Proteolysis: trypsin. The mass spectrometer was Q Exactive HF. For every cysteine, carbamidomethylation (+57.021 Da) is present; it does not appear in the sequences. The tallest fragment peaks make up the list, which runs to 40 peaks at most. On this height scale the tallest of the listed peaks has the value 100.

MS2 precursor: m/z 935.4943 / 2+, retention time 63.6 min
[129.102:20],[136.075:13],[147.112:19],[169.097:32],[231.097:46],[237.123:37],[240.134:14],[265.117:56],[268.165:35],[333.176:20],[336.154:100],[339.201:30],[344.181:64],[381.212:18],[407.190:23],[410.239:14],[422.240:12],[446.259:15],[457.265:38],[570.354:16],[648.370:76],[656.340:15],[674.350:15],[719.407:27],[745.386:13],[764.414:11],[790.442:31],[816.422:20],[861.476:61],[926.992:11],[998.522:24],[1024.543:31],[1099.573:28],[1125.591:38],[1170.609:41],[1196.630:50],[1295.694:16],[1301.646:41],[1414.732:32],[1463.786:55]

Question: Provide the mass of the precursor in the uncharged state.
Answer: 1868.974 Da [(m/z − 1.00728) × 2].

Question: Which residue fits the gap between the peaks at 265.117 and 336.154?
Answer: A residue mass of 71.037, that of alanine (A), matches the observed gap of 71.037.

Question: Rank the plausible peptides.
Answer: TYAAPAVATYAAAPAVAYK
How sure: secure

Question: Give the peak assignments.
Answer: 147.112 [y1]; 381.212 [y3]; 648.370 [y6]; 719.407 [y7]; 790.442 [y8]; 861.476 [y9]; 1024.543 [y10]; 1125.591 [y11]; 1196.630 [y12]; 1295.694 [y13]; 1463.786 [y15]; 265.117 [b2]; 336.154 [b3]; 407.190 [b4]; 674.350 [b7]; 745.386 [b8]; 129.102 [y1-H2O]; 656.340 [b7-H2O]; 1301.646 [b14-H2O]; 237.123 [a2]; 169.097 [internal AP]; 240.134 [internal AAP]; 268.165 [internal PAV]; 339.201 [internal APAV]; 136.075 [immonium Y]
Likely also present: TEIILMATHTQSVLGEK (2+, m/z 936.00): 231.097 [b2]; 333.176 [y3]; 344.181 [b3]; 446.259 [y4]; 457.265 [b4]; 998.522 [y9]; 1099.573 [y10]; 1170.609 [y11]; 1414.732 [y13]